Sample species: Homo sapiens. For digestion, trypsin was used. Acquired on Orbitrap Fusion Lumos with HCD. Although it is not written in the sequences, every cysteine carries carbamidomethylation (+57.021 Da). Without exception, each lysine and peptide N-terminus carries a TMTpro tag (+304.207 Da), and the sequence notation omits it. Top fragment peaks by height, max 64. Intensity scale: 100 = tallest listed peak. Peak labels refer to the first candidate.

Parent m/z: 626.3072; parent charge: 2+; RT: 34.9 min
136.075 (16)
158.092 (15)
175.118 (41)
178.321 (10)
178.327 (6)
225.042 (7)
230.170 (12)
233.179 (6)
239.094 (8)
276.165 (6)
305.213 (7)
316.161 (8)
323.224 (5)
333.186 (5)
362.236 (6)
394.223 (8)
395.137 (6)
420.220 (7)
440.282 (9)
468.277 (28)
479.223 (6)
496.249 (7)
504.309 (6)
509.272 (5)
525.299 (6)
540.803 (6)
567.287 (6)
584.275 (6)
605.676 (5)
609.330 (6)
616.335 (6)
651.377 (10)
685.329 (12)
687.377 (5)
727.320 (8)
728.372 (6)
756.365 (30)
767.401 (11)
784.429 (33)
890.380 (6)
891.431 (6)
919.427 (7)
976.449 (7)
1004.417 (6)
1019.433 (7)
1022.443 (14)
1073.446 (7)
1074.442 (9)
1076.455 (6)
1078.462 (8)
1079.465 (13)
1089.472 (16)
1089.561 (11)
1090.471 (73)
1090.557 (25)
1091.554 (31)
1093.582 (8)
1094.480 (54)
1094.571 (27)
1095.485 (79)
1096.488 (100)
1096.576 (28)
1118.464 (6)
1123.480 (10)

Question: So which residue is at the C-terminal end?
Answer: Arginine, symbol R.

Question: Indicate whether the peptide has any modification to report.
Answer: No modifications to list.

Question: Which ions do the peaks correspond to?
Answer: y(1) 175.118, y(2) 276.165, y(3) 333.186, y(4) 496.249, y(5) 567.287, y(6) 727.320, y(7) 890.380, b(1) 362.236, b(2) 525.299, b(3) 685.329, b(4) 756.365, b(5) 919.427, b(6) 976.449, y(1)-NH3 158.092, y(3)-NH3 316.161, y(4)-NH3 479.223, a(4) 728.372, a(5) 891.431, int(YCA) 395.137, immonium Y 136.075, tag ion 305.213

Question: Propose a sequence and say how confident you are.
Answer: GYCAYGTR (0.99)

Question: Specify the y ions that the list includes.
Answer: y1, y2, y3, y4, y5, y6 and y7.